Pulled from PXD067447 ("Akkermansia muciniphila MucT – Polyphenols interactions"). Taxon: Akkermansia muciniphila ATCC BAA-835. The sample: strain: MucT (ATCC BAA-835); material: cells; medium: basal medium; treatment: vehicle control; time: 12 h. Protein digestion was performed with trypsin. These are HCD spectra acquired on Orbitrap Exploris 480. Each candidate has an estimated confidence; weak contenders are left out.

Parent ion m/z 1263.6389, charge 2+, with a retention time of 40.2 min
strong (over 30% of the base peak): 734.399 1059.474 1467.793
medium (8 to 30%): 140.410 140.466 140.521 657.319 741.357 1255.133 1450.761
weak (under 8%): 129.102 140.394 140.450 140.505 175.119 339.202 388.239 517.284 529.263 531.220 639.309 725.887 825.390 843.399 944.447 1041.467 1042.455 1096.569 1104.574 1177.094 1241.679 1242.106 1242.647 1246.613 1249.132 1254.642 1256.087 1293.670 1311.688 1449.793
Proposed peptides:
#1 SSGSPLQWTDPELAGLIQEEGRR, highly likely
Molecular formula: C108H172N32O38
Calculated mass: 2525.2510 Da
Explained intensity: 72%
Bonds covered: 9 of 22
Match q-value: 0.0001
Protein match: Serine hydroxymethyltransferase (glyA, B2UM06)
Residues: 148-170
Order not fixed by the main ion series: S1-S4, P5-L6, P11-E19, G21-R22
Annotation: 175.119 = y1, 339.202 = internal PLQ, 388.239 = y3, 517.284 = y4, 529.263 = b6, 531.220 = internal QWTD, 639.309 = b7-H2O, 657.319 = b7, 725.887 = y13-NH3^2+, 734.399 = y13^2+, 741.357 = internal PLQWTD, 825.390 = b8-H2O, 843.399 = b8, 944.447 = b9, 1041.467 = b10-H2O, 1042.455 = b10-NH3, 1059.474 = b10, 1104.574 = y19^2+, 1449.793 = y13-H2O, 1450.761 = y13-NH3, 1467.793 = y13